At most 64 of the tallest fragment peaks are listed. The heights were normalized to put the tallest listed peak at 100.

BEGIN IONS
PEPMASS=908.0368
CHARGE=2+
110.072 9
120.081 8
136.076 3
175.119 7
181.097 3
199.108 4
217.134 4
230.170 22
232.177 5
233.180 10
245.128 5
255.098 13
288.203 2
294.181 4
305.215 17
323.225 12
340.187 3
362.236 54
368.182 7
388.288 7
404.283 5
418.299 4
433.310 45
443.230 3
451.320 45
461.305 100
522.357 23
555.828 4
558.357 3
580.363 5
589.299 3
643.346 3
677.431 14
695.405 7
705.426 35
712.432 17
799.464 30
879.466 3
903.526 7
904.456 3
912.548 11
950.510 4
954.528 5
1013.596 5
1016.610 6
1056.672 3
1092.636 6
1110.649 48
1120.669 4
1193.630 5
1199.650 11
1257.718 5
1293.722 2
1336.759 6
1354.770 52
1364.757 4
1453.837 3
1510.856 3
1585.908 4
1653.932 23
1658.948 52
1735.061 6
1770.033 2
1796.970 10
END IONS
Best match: [+304.2071]-GVPFPTLSW[+3.9949]AK[+304.2071] (prob. 90%)
PTMs: a TMTpro tag on the N-terminus, oxidation to kynurenine on W9 and a TMTpro tag on K11; Elemental formula: C74[13C]14H137N15[15N]4O21; Matched intensity: 70%; Protein match: Titin (TTN, A0A9F5I8Y1); Position in protein: 15437-15447; Species: Python bivittatus
Interpreted peaks: 461.305 b2, 362.236 b1, 1354.770 y9, 1110.649 y7, 433.310 a2, 451.320 y1, 705.426 b4, 799.464 y4, 522.357 y2, 712.432 y3, 305.215 intact tag, 677.431 a4, 912.548 y5, 120.081 F immonium, 903.526 b6, 695.405 y3-NH3, 1016.610 b7, 1092.636 y7-H2O, 1336.759 y9-H2O, 245.128 internal-PF, 1257.718 y8, 1013.596 y6, 555.828 y7++, 217.134 internal-PF-CO, 199.108 internal-PT, 1364.757 b10, 589.299 internal-PTLSW[+3.9949], 643.346 internal-PFPTLS, 1453.837 y10, 443.230 internal-PFPT, 558.357 b3, 181.097 internal-PT-H2O, 1293.722 b9

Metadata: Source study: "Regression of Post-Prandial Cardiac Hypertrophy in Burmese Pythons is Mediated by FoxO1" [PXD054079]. This sample is of Python bivittatus origin. Conditions of this sample: material: heart ventricle tissue; mixed: pooled feeding timepoints (TMT multiplex). Peptides were produced with trypsin as the protease. Data acquired on Q Exactive HF-X. Peaks come from MaxQuant's processed lists, in which most multiply charged fragments are given as 1+.